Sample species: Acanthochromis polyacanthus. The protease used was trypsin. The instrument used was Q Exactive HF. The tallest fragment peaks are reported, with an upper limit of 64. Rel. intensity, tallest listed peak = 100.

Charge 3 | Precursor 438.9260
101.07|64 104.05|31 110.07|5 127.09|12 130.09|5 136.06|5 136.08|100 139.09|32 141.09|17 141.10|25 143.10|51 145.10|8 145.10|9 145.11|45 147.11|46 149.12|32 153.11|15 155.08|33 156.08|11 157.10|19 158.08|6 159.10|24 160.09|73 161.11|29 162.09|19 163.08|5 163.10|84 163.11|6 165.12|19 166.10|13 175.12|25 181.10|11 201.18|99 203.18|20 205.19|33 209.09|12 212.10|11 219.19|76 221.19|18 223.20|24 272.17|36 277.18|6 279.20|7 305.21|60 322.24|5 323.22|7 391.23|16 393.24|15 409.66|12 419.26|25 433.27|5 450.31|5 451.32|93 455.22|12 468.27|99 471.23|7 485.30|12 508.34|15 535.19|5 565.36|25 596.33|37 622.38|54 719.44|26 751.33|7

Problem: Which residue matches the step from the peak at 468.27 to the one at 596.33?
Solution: The match is glutamine (Q): gap 128.06, residue mass 128.06.

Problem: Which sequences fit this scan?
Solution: (itraq8)-YQPGGGK(itraq8) (very high)

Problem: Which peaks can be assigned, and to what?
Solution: 101.07 = imm(Q), 136.08 = imm(Y), 212.10 = int PGG, 305.21 = tag ion, 451.32 = y1+, 468.27 = b1+, 508.34 = y2+, 565.36 = y3+, 596.33 = b2+, 622.38 = y4+, 719.44 = y5+

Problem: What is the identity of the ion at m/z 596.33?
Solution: The ion b2+ gives the peak at m/z 596.33; it corresponds to the first 2 residues (YQ), charge 1+.

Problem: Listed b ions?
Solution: b1 and b2.

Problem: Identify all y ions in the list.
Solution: y1, y2, y3, y4 and y5.

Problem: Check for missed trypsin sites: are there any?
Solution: No.